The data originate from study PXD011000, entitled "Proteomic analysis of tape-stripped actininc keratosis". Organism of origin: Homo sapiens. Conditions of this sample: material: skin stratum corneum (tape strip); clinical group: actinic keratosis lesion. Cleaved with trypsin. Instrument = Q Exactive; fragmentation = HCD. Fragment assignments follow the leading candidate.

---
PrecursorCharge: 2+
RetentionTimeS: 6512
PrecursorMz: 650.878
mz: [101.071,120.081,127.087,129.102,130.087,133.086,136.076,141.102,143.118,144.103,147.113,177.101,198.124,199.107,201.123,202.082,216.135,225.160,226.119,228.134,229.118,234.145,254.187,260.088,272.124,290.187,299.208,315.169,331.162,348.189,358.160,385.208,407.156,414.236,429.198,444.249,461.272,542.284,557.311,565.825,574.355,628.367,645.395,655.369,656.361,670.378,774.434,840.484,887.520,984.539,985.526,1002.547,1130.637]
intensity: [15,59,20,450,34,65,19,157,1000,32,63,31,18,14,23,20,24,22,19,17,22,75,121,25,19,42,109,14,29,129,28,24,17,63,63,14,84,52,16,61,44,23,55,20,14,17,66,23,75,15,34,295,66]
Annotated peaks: 147.11 y1 +K, 234.15 y2 +S, 348.19 y3 +N, 461.27 y4 +L, 574.36 y5 +L, 645.40 y6 +A, 774.43 y7 +E, 887.52 y8 +L, 1002.55 y9 +D, 1130.64 y10 +K, 565.83 y10²⁺, 299.21 b2 +[Carbamidomethyl]-LK, 414.24 b3 +D, 656.36 b5 +LE, 840.48 b7 +AL, 129.10 y1-H2O, 130.09 y1-NH3, 216.14 y2-H2O, 331.16 y3-NH3, 444.25 y4-NH3, 628.37 y6-NH3, 984.54 y9-H2O, 985.53 y9-NH3, 557.31 y10-NH3²⁺, 143.12 a1, 201.12 int(DL-CO), 202.08 int(NS), 228.13 int(LN), 229.12 int(DL), 315.17 int(LNS), 358.16 int(DLE), 429.20 int(DLEA)
Best hit: [Carbamidomethyl]-LKDLEALLNSK
P(correct): 0.85
Elemental formula: C57H101N15O19
Intensity explained: 79%
Source protein: Prelamin-A/C (LMNA, P02545)
Protein positions: 134-144
Protein's organism: Homo sapiens
Neutral mass: 1299.741 Da
Residues the ladder does not order: none